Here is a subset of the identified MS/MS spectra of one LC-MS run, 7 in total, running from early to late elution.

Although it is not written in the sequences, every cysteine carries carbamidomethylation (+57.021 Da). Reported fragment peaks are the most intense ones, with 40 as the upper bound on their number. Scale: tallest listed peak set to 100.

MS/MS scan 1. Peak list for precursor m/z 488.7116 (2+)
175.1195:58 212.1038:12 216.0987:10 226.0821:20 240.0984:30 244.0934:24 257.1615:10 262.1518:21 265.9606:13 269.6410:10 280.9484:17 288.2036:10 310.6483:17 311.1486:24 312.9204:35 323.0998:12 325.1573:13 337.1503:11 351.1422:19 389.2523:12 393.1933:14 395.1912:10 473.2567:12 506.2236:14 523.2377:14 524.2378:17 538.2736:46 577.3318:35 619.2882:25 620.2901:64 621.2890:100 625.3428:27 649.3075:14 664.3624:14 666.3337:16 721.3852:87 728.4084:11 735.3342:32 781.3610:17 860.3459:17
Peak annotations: y_1 (175.12), a_2 (216.10), b_2-H2O (226.08), b_2 (244.09), y_2 (262.15), y_3 (393.19), y_5 (619.29)
Top candidate: ENNPEMSR (98%)
Modified residues: none; Elemental formula: C37H61N13O16S; Precursor mass error: +0.7 ppm; Share of listed intensity explained: 18%; Bond coverage: 5 of 7; Neutral mass: 975.409 Da; Order taken from the database: E1-N2, P4-E5

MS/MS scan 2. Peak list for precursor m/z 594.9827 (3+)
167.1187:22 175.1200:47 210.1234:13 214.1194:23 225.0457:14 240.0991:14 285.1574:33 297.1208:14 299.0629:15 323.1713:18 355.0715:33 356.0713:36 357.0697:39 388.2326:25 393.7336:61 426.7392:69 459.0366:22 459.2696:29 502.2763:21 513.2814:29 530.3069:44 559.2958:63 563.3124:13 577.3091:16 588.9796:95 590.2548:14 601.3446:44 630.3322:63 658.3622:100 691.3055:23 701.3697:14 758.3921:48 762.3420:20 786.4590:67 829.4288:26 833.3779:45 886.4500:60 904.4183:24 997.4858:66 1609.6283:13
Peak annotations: y_1 (175.12), int AAA (214.12), int AGGV (285.16), y_6 (502.28), b_7 (513.28), y_7 (559.30), b_14 2+ (577.31), precursor-H2O 3+ (588.98), y_8 (630.33), y_9 (701.37), y_10 (758.39), y_11 (829.43), y_12 (886.45), y_13-H2O (997.49)
Top candidate: KGAAAGGVREGAGAAGGAGAAR (90%)
Modified residues: none; Elemental formula: C71H123N29O25; Precursor mass error: +1.0 ppm; Share of listed intensity explained: 42%; Bond coverage: 9 of 21; Neutral mass: 1781.926 Da; Order taken from the database: K1-G7, V8-E10, G17-A21

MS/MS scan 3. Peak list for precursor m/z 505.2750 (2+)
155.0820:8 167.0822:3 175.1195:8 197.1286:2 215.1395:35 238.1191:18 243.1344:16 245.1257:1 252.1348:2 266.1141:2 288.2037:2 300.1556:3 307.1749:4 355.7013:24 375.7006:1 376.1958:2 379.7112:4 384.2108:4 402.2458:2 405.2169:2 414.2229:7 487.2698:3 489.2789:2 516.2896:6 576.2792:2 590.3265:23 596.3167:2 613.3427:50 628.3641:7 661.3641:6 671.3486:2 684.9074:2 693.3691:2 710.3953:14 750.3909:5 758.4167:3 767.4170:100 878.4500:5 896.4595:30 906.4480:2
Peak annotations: int GP (155.08), y_1 (175.12), a_2 (215.14), b_2 (243.13), int GPP (252.13), y_2 (288.20), b_3 (300.16), y_5 2+ (307.17), y_6 2+ (355.70), y_7-NH3 2+ (375.70), y_7 2+ (384.21), y_3 (402.25), y_4 (516.29), y_5-NH3 (596.32), y_5 (613.34), y_6-NH3 (693.37), y_6 (710.40), y_7-NH3 (750.39), y_7 (767.42), y_8-H2O (878.45), y_8 (896.46)
Top candidate: IEGPPNNIR (99%)
Modified residues: none; Elemental formula: C43H72N14O14; Precursor mass error: +0.2 ppm; Share of listed intensity explained: 78%; Bond coverage: 8 of 8; Neutral mass: 1008.535 Da; Order taken from the database: none

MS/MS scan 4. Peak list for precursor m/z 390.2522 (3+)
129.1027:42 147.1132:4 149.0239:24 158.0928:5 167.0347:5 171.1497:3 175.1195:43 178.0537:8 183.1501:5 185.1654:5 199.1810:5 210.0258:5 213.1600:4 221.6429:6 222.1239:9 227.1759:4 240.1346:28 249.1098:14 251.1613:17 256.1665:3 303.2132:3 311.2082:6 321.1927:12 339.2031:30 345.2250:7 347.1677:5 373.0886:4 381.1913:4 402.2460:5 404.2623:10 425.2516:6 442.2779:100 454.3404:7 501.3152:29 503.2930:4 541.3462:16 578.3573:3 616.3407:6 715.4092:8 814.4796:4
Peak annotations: y_1-NH3 (158.09), y_1 (175.12), y_4 2+ (251.16), y_2 (303.21), y_3 (404.26), b_4 (454.34), y_4 (501.32), y_5 (616.34), y_6 (715.41), y_7 (814.48)
Top candidate: KLLVVDPTKR (99%)
Modified residues: none; Elemental formula: C53H97N15O14; Precursor mass error: +0.7 ppm; Share of listed intensity explained: 26%; Bond coverage: 7 of 9; Neutral mass: 1167.735 Da; Order taken from the database: K1-L3

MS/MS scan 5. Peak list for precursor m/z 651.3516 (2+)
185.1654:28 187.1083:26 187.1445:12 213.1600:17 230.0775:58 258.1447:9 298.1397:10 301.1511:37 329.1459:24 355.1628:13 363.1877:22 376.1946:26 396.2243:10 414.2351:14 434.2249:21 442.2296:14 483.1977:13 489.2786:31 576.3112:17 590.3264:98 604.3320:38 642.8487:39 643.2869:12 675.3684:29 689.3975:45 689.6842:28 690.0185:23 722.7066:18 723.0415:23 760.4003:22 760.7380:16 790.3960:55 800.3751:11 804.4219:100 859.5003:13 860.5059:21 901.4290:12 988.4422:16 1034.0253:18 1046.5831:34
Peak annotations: b_4-NH3 (483.20), y_5 (576.31), precursor-NH3 2+ (642.85), y_6 (689.40), y_8 (859.50)
Top candidate: QQWGLIVNTSR (90%)
Modified residues: none; Elemental formula: C57H92N18O17; Precursor mass error: -0.1 ppm; Share of listed intensity explained: 12%; Bond coverage: 3 of 10; Neutral mass: 1300.689 Da; Order taken from the database: Q1-W3, G4-L5, V7-R11

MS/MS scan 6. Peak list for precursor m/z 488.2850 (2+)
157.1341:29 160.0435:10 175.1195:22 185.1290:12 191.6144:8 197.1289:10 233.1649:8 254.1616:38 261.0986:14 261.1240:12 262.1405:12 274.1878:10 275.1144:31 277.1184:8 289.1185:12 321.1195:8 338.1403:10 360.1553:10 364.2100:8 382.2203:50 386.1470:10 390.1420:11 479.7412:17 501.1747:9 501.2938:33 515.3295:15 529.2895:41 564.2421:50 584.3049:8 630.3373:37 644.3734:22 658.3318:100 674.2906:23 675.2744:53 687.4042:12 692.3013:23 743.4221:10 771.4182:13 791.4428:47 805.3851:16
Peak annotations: a_2 (157.13), y_1 (175.12), b_2 (185.13), y_4 (515.33), y_5 (644.37), y_6 (791.44)
Top candidate: ALFEQVIR (98%)
Modified residues: none; Elemental formula: C45H74N12O12; Precursor mass error: +0.5 ppm; Share of listed intensity explained: 17%; Bond coverage: 4 of 7; Neutral mass: 974.555 Da; Order taken from the database: A1-L2, Q5-I7

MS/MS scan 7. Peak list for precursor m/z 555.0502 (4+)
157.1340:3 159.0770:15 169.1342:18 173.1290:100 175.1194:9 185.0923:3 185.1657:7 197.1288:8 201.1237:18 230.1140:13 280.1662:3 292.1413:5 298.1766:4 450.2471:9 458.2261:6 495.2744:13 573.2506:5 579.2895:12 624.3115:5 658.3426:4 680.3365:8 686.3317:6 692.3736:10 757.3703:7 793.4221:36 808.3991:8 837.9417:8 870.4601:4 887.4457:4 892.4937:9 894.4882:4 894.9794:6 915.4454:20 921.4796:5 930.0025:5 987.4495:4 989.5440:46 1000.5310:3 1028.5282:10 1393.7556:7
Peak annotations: int SA (159.08), int PV-CO (169.13), a_2 (173.13), y_1 (175.12), int PV (197.13), b_2 (201.12), int SAA (230.11), int PVT-H2O (280.17), int HPG (292.14), int PVT (298.18), y_3 (450.25), y_8 2+ (495.27), y_4 (579.29), y_5 (692.37), y_6 (793.42), y_15 2+ (837.94), y_7 (892.49), y_16 2+ (894.49), b_10 (921.48), y_17 2+ (930.00), y_8 (989.54), y_19-NH3 2+ (1000.53), y_12 (1393.76)
Top candidate: TVSAAIGSHPGHIPVTLEFQR (99%)
Modified residues: none; Elemental formula: C99H157N29O29; Precursor mass error: +0.7 ppm; Share of listed intensity explained: 77%; Bond coverage: 13 of 20; Neutral mass: 2216.172 Da; Order taken from the database: T1-V2, S3-A4, G7-H9, G11-I13, F19-Q20

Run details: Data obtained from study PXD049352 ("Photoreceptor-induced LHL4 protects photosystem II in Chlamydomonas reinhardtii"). Species sampled: Chlamydomonas reinhardtii. Digestion was done with trypsin. Source instrument: Orbitrap Exploris 480.